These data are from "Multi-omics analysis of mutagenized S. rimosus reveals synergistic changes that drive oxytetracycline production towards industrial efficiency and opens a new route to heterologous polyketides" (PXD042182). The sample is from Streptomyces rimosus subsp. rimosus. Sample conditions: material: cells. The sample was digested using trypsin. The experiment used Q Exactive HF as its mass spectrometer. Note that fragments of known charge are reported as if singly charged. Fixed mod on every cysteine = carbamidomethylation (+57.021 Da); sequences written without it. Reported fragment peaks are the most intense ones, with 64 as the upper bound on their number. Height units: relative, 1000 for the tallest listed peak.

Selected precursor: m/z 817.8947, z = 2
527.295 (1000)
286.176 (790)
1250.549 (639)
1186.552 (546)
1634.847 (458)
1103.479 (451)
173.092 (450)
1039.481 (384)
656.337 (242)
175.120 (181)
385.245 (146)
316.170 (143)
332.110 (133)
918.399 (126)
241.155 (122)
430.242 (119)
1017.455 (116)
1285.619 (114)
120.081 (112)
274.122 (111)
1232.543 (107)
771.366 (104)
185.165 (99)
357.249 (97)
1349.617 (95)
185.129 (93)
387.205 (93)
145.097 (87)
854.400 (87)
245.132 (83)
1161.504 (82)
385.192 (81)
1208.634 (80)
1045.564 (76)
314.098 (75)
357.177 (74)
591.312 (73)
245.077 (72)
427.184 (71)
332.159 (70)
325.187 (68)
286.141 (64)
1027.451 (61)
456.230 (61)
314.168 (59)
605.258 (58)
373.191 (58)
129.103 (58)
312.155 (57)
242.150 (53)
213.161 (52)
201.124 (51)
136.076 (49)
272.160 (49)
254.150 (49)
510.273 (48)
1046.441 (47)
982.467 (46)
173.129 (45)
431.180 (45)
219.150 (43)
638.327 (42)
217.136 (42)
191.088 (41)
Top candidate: TALVFGQM[Oxidation]DEPPGTR
Confidence in the match: 99%
Other candidates: none found
Molecular formula: C70H111N19O24S
Monoisotopic mass: 1633.7770 Da
Mass error: -1.3 ppm
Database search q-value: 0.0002
Explained peaks: 120.081: imm. F, 145.097: a2, 173.092: b2, 175.120: y1, 185.129: internal AL, 185.165: internal LV-28, 213.161: internal LV, 245.077: internal DE, 286.176: b3, 357.249: a4, 385.245: b4, 430.242: y4, 510.273: y5-17, 527.295: y5, 638.327: y6-18, 656.337: y6, 771.366: y7, 854.400: y8-64, 918.399: y8, 1039.481: y10-64, 1103.479: y10, 1186.552: y11-64, 1232.543: y11-18, 1250.549: y11, 1285.619: y12-64, 1349.617: y12